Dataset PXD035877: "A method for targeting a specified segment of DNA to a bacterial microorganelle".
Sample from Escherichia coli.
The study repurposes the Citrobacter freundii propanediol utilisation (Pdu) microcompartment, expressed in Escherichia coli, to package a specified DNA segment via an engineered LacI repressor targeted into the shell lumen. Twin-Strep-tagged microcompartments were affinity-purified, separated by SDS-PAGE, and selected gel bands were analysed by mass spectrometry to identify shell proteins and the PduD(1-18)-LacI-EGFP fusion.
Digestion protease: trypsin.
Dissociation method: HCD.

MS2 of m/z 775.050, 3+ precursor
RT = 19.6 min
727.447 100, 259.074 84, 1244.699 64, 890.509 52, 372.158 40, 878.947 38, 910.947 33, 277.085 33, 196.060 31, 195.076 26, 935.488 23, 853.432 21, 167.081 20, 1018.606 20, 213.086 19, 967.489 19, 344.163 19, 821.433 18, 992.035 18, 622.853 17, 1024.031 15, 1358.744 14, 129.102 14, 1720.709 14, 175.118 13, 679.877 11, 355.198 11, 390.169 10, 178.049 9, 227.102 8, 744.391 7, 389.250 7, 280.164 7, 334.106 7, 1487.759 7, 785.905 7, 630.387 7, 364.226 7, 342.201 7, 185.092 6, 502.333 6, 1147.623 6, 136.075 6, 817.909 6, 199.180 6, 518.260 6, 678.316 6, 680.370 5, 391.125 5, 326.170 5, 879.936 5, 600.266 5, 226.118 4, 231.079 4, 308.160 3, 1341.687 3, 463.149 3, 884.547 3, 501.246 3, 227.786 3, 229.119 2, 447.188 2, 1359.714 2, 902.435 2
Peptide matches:
  EM[Oxidation]LLDAM[Oxidation]ENPEKYPQLTIR (99%)
Calculated monoisotopic mass: 2322.1236 Da | Share of listed intensity explained: 79% | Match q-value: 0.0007 | Protein match: Formate acetyltransferase 1 (pflB, P09373) | Observed mass: 2322.128 Da
Peaks accounted for: 136.075 [imm(Y)], 175.118 [y1], 213.086 [b2-CH4SO], 226.118 [int PQ], 227.102 [int PE], 229.119 [int LD], 259.074 [b2-H2O], 277.085 [b2], 326.170 [b3-CH4SO], 334.106 [int DAM[Oxidation]], 342.201 [int LLD], 355.198 [int PEK], 364.226 [y6²⁺], 372.158 [b3-H2O], 389.250 [y3], 390.169 [b3], 391.125 [int M[Oxidation]EN], 447.188 [int LDAM[Oxidation]], 463.149 [int DAM[Oxidation]E], 502.333 [y4], 518.260 [int PEKY], 600.266 [b5-H2O], 622.853 [y10²⁺], 630.387 [y5], 679.877 [y11²⁺], 727.447 [y6], 744.391 [y12²⁺], 817.909 [y13²⁺], 821.433 [y14-CH4SO²⁺], 853.432 [y14²⁺], 878.947 [y15-CH4SO²⁺], 890.509 [y7], 902.435 [y15-NH3²⁺], 910.947 [y15²⁺], 935.488 [y16-CH4SO²⁺], 967.489 [y16²⁺], 992.035 [y17-CH4SO²⁺], 1018.606 [y8], 1024.031 [y17²⁺], 1244.699 [y10], 1358.744 [y11]